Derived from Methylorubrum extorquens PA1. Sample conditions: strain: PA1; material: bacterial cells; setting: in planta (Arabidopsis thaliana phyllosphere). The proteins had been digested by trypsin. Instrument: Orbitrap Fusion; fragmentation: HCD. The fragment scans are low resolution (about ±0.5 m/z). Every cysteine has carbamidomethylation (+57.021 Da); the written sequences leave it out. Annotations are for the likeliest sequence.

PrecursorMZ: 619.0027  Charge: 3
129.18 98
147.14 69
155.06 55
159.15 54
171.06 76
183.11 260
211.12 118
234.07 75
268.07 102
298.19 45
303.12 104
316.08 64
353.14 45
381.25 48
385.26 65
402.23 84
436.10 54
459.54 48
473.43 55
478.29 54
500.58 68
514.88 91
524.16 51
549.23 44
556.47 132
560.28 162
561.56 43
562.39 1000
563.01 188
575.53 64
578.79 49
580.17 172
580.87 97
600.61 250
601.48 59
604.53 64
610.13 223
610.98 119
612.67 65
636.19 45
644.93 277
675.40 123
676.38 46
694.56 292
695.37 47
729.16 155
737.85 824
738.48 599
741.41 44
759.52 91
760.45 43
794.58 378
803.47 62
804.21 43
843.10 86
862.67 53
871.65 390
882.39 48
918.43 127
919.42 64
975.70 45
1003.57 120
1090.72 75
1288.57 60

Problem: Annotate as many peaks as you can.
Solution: y3 (303.12); y4 (402.23); y6 (560.28); y7 (675.40); y8 (803.47); y9 (918.43); y11++ (580.17); y12 (1288.57); y12++ (644.93); y13++ (694.56); y14++ (737.85); y15++ (794.58); y16++ (843.10); y16+++ (562.39); y17++ (871.65); b2 (171.06); b3 (268.07); b4 (381.25); y4-NH3 (385.26); y10-H2O++ (514.88); b6-H2O (549.23); y7 13C (676.38); y9 13C (919.42)

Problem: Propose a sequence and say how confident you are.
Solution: LGPLSVEIQDKDSAVGAR 99%

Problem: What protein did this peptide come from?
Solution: Uncharacterized protein (BK022_08050, A0A1S1P745), residues 31 to 48.

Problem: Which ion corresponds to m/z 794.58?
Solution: m/z 794.58 is identified as y15++, representing the last 15 residues (LSVEIQDKDSAVGAR), charge 2+.

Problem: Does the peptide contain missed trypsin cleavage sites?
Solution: Yes; the enzyme missed 1, after K11.